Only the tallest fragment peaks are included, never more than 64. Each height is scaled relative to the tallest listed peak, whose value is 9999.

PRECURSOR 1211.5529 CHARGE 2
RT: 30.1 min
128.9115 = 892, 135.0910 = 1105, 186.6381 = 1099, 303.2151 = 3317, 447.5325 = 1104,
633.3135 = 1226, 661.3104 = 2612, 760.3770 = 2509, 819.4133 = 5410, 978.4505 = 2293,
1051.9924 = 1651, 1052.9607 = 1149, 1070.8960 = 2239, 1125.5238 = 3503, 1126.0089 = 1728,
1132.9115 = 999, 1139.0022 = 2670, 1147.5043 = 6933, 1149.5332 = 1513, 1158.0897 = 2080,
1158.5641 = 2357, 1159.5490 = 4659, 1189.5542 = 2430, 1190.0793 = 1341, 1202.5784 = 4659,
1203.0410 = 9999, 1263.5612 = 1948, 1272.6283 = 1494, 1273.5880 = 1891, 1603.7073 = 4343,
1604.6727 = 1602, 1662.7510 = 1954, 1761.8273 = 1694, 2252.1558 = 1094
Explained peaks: no ion series assigned
Best candidate: unidentified
Measured neutral mass: 2421.091 Da

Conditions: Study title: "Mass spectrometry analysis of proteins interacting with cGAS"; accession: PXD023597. Species: Homo sapiens. Sample details: strain: HEK293A; material: cell lysate immunoprecipitate; extract: S-protein agarose pull-down, SDS-PAGE gel slices, trypsin digest. Digestion enzyme: trypsin. MS instrument: LTQ Orbitrap Elite | fragmentation: HCD.